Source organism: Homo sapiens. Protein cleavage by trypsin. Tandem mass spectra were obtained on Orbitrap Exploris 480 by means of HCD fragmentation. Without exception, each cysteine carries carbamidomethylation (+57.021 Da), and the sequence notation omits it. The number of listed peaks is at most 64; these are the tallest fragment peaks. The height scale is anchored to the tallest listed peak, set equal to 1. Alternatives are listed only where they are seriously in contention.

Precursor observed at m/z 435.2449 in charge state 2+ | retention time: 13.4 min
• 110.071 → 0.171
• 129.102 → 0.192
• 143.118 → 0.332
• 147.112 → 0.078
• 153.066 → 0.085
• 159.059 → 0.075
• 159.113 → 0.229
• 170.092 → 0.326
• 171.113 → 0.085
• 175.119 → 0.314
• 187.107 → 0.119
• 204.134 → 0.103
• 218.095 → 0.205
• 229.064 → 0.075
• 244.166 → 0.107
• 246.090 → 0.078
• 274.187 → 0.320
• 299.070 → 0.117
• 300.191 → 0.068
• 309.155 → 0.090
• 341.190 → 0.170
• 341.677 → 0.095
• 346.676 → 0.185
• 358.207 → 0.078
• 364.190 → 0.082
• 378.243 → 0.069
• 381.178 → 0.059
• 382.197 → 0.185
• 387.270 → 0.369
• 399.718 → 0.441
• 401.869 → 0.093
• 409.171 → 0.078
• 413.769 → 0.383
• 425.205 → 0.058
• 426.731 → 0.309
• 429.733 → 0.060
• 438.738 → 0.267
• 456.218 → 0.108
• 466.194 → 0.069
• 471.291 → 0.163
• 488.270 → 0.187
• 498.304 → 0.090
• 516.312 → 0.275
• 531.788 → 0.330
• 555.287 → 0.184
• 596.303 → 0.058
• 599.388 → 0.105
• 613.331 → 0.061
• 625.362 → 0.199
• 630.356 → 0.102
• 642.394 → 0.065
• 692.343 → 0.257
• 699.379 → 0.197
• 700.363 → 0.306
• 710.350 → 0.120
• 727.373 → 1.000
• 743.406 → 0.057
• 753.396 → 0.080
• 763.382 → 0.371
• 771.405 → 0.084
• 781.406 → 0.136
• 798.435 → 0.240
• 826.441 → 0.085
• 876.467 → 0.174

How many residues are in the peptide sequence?
It contains 8 residues.

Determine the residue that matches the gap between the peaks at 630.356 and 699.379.
The spacing of 69.023 matches serine (S) with dehydration, whose residue mass is 69.021.

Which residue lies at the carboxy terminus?
Arginine, written R.

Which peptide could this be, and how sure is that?
AVS[-18.0106]NEIVR
Probability: 90%

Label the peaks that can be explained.
143.118 a2+; 171.113 b2+; 175.119 y1+; 274.187 y2+; 341.190 y6-H2O++; 341.677 y6-NH3++; 387.270 y3+; 426.731 parent-NH3++; 466.194 b5-NH3+; 498.304 y4-H2O+; 516.312 y4+; 596.303 b6+; 613.331 y5-NH3+; 630.356 y5+; 699.379 y6+

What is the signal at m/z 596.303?
The ion b6+ accounts for m/z 596.303: the first 6 residues (AVSNEI), charge 1+.

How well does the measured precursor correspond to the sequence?
The expected m/z is 435.2456, making the error -1.6 ppm.